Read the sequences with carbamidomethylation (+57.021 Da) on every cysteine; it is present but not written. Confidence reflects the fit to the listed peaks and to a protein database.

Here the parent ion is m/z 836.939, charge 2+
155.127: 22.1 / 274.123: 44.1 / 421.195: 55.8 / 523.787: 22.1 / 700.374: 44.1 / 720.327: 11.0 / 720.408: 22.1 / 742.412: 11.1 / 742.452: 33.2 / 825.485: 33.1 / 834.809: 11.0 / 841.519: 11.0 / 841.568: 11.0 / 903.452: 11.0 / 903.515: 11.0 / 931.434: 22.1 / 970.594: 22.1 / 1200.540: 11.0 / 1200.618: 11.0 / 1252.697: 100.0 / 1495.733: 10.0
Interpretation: CLFPNAEVPNSILAK
Est. probability: 90%
Modified residues: only the fixed ones; Elemental formula: C75H121N19O22S; Bond coverage: 4 of 14; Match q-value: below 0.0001; Neutral mass: 1671.863 Da; Residues whose order the peaks leave open: C1-L2, P4-E7, P9-K15
Peaks accounted for: y(7) (742.452), y(8) (841.519), y(12) (1252.697), y(13)++ (700.374), b(2) (274.123), b(3) (421.195), b(8) (931.434)

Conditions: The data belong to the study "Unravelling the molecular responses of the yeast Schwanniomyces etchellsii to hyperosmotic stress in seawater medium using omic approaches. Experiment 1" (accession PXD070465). Recorded for this sample: organism: Schwanniomyces etchellsii; strain: CECT 11406; material: yeast cells. The protease here was trypsin. Which instrument? TripleTOF 6600+.